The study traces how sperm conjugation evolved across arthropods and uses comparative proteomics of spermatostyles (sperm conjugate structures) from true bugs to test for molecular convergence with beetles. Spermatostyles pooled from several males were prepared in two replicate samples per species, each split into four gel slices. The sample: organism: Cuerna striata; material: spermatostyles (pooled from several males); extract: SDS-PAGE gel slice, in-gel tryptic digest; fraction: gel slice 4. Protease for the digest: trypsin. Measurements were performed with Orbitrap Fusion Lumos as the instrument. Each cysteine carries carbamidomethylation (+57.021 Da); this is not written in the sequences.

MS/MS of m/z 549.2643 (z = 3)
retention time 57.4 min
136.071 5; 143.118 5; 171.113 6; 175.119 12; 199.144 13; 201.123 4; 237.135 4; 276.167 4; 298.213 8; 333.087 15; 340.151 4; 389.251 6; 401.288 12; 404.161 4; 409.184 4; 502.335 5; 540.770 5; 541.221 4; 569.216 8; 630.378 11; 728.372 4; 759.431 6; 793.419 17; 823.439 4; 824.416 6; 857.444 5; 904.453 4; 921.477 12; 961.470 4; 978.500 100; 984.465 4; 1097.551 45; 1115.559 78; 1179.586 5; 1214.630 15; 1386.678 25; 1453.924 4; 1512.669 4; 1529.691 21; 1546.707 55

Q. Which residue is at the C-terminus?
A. That is arginine (R).

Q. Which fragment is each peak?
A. 175.12 -> y1, 401.29 -> y3, 793.42 -> y6, 921.48 -> y7, 978.50 -> y8, 1115.56 -> y9, 1214.63 -> y10, 1386.68 -> y12, 1546.71 -> y13, 904.45 -> y7-NH3, 961.47 -> y8-NH3, 1097.55 -> y9-H2O, 1529.69 -> y13-NH3, 237.14 -> int(VH), 333.09 -> int(CGD), 409.18 -> int(GDVH)

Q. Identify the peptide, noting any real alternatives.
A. VCGDVHGQYNDLLR
ID confidence: secure, 99%

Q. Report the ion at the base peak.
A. m/z 978.500 represents y8, namely the last 8 residues (GQYNDLLR), charge 1+.

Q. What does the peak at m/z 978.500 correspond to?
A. You are looking at y8 at m/z 978.500, which corresponds to the last 8 residues (GQYNDLLR), charge 1+.

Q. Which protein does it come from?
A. Serine/threonine-protein phosphatase (g.5197, A0A1B6G3M5, Cuerna arida), residues 59 to 72.

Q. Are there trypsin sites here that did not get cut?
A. There are none.